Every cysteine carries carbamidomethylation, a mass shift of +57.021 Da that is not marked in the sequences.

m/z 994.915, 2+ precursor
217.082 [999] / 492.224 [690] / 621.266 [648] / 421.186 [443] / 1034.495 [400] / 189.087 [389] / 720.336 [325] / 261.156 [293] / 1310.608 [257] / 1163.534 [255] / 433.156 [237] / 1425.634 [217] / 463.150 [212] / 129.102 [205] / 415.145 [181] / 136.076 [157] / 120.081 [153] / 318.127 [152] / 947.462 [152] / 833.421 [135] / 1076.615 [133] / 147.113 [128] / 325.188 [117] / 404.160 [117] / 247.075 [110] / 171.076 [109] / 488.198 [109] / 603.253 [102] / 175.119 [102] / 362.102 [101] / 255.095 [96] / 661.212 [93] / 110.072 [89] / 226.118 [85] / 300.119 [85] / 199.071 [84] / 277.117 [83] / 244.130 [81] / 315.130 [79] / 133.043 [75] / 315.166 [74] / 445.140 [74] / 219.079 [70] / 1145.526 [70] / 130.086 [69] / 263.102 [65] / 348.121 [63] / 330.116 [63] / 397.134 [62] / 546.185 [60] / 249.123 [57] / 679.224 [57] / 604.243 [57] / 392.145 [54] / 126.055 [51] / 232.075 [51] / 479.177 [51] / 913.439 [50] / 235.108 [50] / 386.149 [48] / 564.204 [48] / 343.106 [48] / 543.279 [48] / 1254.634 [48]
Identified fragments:
120.081: immonium F
129.102: y1-H2O
130.086: y1-NH3
133.043: immonium C(cam)
147.113: y1
189.087: a2
199.071: b2-H2O
217.082: b2
219.079: internal-DM-CO
232.075: internal-AC
235.108: internal-DF-CO
244.130: y2-NH3
247.075: internal-DM
249.123: internal-FE-CO
261.156: y2
263.102: internal-DF
277.117: internal-FE
300.119: b3-H2O
315.166: internal-SNL
318.127: b3
348.121: internal-TDM
362.102: internal-DMD
392.145: internal-DFE
404.160: y3-NH3
415.145: b4-H2O
421.186: y3
433.156: b4
463.150: internal-TDMD
479.177: internal-DFES
492.224: y4
546.185: b5-H2O
603.253: y5-H2O
604.243: y5-NH3
621.266: y5
661.212: b6-H2O
679.224: b6
720.336: y6
833.421: y7
947.462: y8
1034.495: y9
1145.526: y10-H2O
1163.534: y10
1310.608: y11
1425.634: y12
Best hit: SETDMDFESNLVEACNK, 99%
Modifications: only the fixed ones
Calculated mass: 1987.8139 Da
Cleavages seen: 15 of 16
Order taken from the database: S1-E2

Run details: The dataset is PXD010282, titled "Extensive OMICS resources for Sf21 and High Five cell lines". The study's record names Spodoptera frugiperda and Trichoplusia ni. Conditions of this sample: strain: Sf21; material: cells; extract: tryptic peptides, high pH reversed-phase prefractionated; method: MaxQuant Andromeda peak list, HCD FTMS. Digestion was done with trypsin. Fragment peaks have been charge-reduced to 1+ wherever their charge could be determined.